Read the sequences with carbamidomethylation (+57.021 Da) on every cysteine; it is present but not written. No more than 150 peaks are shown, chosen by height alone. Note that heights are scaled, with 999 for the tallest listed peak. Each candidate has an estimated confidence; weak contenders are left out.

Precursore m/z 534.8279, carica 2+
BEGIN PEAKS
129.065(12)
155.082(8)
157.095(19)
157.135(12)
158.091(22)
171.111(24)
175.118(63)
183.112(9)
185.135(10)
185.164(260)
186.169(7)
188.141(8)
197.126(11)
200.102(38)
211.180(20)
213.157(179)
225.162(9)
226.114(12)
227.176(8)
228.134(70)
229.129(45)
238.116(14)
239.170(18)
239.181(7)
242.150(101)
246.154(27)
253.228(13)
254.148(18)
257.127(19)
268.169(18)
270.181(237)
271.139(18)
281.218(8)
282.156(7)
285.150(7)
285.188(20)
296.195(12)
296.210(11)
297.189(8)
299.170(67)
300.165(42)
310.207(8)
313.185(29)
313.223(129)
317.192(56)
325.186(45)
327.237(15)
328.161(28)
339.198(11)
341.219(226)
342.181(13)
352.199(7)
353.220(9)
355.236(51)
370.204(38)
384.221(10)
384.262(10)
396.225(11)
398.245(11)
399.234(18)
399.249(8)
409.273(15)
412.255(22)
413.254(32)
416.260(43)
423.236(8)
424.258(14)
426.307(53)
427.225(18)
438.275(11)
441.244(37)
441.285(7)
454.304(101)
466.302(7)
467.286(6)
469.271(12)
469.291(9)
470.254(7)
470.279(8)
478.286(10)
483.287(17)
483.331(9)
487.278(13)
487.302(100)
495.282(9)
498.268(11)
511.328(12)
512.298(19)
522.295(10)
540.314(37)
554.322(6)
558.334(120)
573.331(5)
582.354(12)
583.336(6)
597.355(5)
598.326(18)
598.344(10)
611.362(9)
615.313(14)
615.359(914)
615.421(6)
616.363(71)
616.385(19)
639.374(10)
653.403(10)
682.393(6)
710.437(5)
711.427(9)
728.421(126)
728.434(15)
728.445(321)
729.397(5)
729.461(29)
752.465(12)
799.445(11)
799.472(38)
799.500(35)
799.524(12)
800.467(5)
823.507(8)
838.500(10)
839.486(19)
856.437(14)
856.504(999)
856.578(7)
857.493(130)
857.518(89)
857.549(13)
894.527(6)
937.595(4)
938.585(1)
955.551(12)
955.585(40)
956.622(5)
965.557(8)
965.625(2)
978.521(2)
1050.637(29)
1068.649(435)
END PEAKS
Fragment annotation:
856.504: y10
615.359: y7
1068.649: precursor
728.445: y8
185.164: a2
270.181: b3
341.219: b4
213.157: b2
313.223: a4
558.334: y6
242.150: internal-GAI
454.304: b5
487.302: y5
616.363: y7 13C
228.134: internal-VGA
299.170: internal-GAIG
175.118: y1
317.192: y3
426.307: a5
229.129: y2-NH3
416.260: y4
300.165: y3-NH3
955.585: y11
799.472: y9
200.102: internal-GAA
313.185: internal-AIGA
246.154: y2
171.111: internal-IG
158.091: y1-NH3
839.486: y10-NH3
157.095: internal-VG
598.326: y7-NH3
399.234: y4-NH3
582.354: b7
129.065: internal-GA
511.328: b6
752.465: b9
478.286: y11++
653.403: b8
483.331: a6
711.427: y8-NH3
823.507: b10
186.169: a2 13C
894.527: b11
Putative peptide: LVGAIGAAVAAR - very strong
PTMs: none
Mass error: -3.6 ppm
Share of listed intensity explained: 76%
Backbone bonds with an ion: 11 of 11
Precursor neutral mass: 1067.641 Da
Order not shown by the fragments: none

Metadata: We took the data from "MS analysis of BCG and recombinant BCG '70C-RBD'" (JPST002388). Recorded for this sample: organism: Mycobacterium bovis BCG; medium: Sauton medium; extract: SDS-PAGE gel band, in-gel trypsin digest. The digestion used trypsin. Acquisition instrument: TripleTOF 5600.